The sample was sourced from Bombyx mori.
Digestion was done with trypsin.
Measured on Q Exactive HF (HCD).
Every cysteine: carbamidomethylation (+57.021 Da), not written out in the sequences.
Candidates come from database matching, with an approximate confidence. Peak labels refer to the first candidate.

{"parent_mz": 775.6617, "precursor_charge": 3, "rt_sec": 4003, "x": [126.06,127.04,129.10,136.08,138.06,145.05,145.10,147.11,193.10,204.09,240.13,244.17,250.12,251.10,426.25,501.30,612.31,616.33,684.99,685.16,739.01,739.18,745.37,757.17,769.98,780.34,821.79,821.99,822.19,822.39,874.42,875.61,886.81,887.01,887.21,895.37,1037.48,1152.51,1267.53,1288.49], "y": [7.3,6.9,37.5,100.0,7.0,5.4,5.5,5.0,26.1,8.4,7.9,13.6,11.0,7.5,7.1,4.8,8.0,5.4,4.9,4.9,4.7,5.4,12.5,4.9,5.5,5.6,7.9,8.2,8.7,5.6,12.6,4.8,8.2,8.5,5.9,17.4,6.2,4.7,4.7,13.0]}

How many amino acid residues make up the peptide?
18 residues in total.

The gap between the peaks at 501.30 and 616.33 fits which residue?
The observed gap, 115.03, agrees with the residue mass of aspartate (D), 115.03.

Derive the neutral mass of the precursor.
2323.963 Da, the result of (m/z minus 1.00728) times 3.

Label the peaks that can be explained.
147.11 [y1 +K], 244.17 [y2 +P], 501.30 [y4 +EK], 616.33 [y5 +D], 745.37 [y6 +E], 874.42 [y7 +E], 1037.48 [y8 +Y], 1152.51 [y9 +D], 1267.53 [y10 +D], 780.34 [b6], 895.37 [b7 +D], 1288.49 [b10 +YDD], 129.10 [y1-H2O], 240.13 [b2-H2O], 769.98 [p-NH3³⁺], 136.08 [immonium Y]

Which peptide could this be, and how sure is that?
KEETYEDYDDYEEDEKPK
Conf.: 99%

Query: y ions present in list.
y1, y2, y4, y5, y6, y7, y8, y9 and y10.

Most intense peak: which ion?
The ion immonium Y accounts for m/z 136.08: the immonium ion of tyrosine.